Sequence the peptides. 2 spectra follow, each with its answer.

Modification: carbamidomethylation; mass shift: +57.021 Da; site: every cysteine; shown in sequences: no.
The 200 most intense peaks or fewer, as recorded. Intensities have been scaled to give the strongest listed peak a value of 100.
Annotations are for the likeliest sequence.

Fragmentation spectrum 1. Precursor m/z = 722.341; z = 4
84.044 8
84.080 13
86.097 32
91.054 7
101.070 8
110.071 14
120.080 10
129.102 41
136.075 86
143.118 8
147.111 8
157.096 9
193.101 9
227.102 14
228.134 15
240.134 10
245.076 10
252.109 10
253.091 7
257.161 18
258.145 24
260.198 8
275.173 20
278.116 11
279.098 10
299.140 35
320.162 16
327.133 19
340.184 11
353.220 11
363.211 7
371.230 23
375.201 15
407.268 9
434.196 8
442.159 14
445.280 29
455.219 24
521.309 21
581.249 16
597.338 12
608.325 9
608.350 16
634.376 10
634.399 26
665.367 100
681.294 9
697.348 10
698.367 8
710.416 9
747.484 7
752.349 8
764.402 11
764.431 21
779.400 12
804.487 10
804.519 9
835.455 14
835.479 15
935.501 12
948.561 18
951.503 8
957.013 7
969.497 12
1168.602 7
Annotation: 147.111 (y1); 275.173 (y2); 445.280 (y4); 608.350 (y5); 665.367 (y6); 764.431 (y7); 835.455 (y8); 948.561 (y9); 957.013 (y18++); 157.096 (b2); 320.162 (b3); 257.161 (y2-H2O); 258.145 (y2-NH3); 371.230 (y3-NH3); 129.102 (a2); 228.134 (internal NL); 252.109 (internal NH); 278.116 (internal GYG); 279.098 (internal YD); 299.140 (internal YY-CO); 327.133 (internal YY); 84.044 (immonium E-H2O); 84.080 (immonium K-NH3); 86.097 (immonium L/I); 101.070 (immonium Q); 110.071 (immonium H); 136.075 (immonium Y)
Suggested sequence: GVYYDESCNSDNLNHAVLAVGYGIQK (confidence 90%)
Explained intensity: 60%
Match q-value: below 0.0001
Protein: Cathepsin K (CTSK, P43235)
Organism: Homo sapiens

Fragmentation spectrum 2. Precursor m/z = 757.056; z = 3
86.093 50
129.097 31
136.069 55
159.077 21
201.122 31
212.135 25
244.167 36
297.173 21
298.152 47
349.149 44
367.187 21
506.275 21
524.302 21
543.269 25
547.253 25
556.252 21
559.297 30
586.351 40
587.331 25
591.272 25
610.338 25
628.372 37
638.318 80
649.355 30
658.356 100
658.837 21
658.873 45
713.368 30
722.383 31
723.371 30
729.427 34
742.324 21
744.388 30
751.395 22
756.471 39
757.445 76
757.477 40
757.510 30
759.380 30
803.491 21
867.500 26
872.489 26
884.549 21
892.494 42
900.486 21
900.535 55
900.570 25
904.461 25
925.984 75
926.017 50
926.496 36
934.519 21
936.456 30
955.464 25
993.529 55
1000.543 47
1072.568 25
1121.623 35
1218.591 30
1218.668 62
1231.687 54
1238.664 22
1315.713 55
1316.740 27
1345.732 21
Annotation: 244.167 (y2); 628.372 (y6); 729.427 (y7); 892.494 (y8); 993.529 (y9); 1218.668 (y12); 1315.713 (y13); 658.356 (y13++); 649.355 (y13-H2O++); 936.456 (b8-H2O); 751.395 (precursor-NH3+++)
Suggested sequence: LYTEGYQVPPGATYTAIEAPK (confidence 90%)
Explained intensity: 22%
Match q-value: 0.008
Protein: NADH dehydrogenase [ubiquinone] iron-sulfur protein 2, mitochondrial (NDUFS2, O75306)
Organism: Homo sapiens

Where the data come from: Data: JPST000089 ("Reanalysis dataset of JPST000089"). Sample: Homo sapiens. enzyme=trypsin. Spectrometer: TripleTOF 5600.